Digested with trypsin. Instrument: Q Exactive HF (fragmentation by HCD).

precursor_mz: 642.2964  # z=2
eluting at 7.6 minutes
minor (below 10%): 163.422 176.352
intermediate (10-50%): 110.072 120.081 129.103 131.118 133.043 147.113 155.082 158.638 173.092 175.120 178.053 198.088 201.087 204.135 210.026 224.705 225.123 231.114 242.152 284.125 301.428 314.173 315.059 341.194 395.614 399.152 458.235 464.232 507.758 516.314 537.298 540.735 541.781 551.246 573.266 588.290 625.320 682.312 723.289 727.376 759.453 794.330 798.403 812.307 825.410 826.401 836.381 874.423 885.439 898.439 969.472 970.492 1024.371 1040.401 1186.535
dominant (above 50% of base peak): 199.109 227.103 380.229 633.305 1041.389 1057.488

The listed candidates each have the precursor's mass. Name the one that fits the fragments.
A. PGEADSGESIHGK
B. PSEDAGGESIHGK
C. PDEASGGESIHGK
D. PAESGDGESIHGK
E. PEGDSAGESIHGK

It is E, PEGDSAGESIHGK.

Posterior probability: 99%
Annotation: 110.072 is immonium H; 129.103 is y1-H2O; 147.113 is y1; 199.109 is a2; 204.135 is y2; 227.103 is b2; 284.125 is b3; 341.194 is y3; 399.152 is b4; 540.735 is b11^2; 727.376 is y7; 812.307 is b9-H2O; 885.439 is y9; 1057.488 is y11; 1186.535 is y12